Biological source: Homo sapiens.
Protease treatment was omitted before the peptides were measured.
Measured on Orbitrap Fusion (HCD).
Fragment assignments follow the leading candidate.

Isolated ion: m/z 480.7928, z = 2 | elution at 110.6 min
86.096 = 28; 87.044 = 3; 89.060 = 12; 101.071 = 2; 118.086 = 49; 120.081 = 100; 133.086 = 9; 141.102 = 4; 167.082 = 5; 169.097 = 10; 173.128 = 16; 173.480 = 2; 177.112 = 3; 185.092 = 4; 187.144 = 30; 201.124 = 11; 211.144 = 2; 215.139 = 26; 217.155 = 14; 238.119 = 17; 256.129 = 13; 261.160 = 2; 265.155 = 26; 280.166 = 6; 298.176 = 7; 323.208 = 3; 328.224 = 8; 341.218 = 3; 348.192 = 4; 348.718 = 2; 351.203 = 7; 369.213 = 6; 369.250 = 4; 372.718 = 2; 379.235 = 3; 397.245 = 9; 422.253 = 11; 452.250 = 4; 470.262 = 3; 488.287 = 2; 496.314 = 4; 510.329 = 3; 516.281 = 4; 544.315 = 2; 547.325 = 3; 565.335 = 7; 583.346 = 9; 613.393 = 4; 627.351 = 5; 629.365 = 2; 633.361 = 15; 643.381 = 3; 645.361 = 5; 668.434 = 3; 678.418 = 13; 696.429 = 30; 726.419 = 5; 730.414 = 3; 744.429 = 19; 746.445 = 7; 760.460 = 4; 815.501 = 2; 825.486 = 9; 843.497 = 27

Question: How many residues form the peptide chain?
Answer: 9 residues long.

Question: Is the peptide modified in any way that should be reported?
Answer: None to report.

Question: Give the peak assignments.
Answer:
mz,ion
118.086,y1 +V
265.155,y2 +F
633.361,y6
746.445,y7 +L
215.139,b2 +TL
328.224,b3 +L
496.314,b5 +PA
583.346,b6 +S
696.429,b7 +L
843.497,b8 +F
565.335,b6-H2O
678.418,b7-H2O
825.486,b8-H2O
187.144,a2
668.434,a7
815.501,a8
141.102,int(PA-CO)
169.097,int(PA)
173.128,int(SL-CO)
201.124,int(SL)
211.144,int(LP)
238.119,int(PAS-H2O)
256.129,int(PAS)
261.160,int(LF)
348.192,int(SLF)
369.213,int(LPAS)
516.281,int(PASLF)
86.096,imm(L/I)
120.081,imm(F)

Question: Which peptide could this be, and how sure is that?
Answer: TLLPASLFV
Match probability: 0.99
Other contenders: none in contention

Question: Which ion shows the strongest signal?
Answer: The ion imm(F) accounts for m/z 120.081: the immonium ion of phenylalanine.

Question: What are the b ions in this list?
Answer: b2, b3, b5, b6, b7 and b8.

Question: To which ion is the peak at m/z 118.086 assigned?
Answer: m/z 118.086 is labelled y1, which refers to the last residue (V), charge 1+.